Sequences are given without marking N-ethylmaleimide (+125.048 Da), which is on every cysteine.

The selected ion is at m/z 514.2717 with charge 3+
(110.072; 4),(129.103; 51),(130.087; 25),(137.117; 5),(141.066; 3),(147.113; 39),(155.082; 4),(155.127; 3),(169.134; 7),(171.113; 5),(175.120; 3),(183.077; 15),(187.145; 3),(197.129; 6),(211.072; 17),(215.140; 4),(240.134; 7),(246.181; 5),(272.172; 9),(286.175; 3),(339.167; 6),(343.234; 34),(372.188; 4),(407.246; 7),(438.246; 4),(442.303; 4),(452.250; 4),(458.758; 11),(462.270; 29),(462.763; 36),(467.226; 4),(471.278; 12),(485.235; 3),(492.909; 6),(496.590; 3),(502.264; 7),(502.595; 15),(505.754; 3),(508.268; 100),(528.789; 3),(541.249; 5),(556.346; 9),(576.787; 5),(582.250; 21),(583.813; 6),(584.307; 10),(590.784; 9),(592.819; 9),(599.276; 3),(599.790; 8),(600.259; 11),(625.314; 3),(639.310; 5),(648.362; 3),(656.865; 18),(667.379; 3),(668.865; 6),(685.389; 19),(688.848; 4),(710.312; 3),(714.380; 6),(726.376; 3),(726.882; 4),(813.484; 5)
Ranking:
1) [+42.0106]-ADKQDQKENVPVK, probability 0.85
2) another sequence or form, probability 0.15
Modified residues: acetylation on the N-terminus | Theoretical neutral mass: 1539.7893 Da | Precursor mass error: +2.6 ppm | Share of listed intensity explained: 79% | Cleavages seen: 12 of 12 | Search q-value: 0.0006 | From protein: Regulator of chromosome condensation (Rcc1, P25171) | Residues: 417-429
Peaks accounted for:
* 129.10 = y1-H2O
* 130.09 = y1-NH3
* 147.11 = y1
* 169.13 = internal-VP-CO
* 197.13 = internal-VP
* 211.07 = b2-H2O
* 246.18 = y2
* 339.17 = b3-H2O
* 343.23 = y3
* 372.19 = internal-DKQ
* 407.25 = y7^2
* 438.25 = y11^3
* 442.30 = y4
* 462.27 = y8-H2O^2
* 462.76 = y8-NH3^2
* 467.23 = b4-H2O
* 471.28 = y8^2
* 485.24 = b4
* 508.27 = prec-H2O^3
* 528.79 = y9^2
* 541.25 = b9-H2O^2
* 556.35 = y5
* 582.25 = b5-H2O
* 583.81 = y10-H2O^2
* 584.31 = y10-NH3^2
* 590.78 = b10-H2O^2
* 592.82 = y10^2
* 599.79 = b10^2
* 600.26 = b5
* 639.31 = b11-H2O^2
* 656.87 = y11^2
* 667.38 = y6-H2O
* 685.39 = y6
* 688.85 = b12-H2O^2
* 710.31 = b6-H2O
* 714.38 = y12^2
* 813.48 = y7

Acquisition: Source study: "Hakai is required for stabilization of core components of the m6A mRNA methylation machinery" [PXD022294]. Derived from Drosophila melanogaster. The sample: strain: S2R+; material: cells; silac mix: Hakai knockdown (heavy) vs lacZ control knockdown (light), forward. Proteins were digested with trypsin. The fragmentation method was HCD, and the measurements were made on Q Exactive Plus.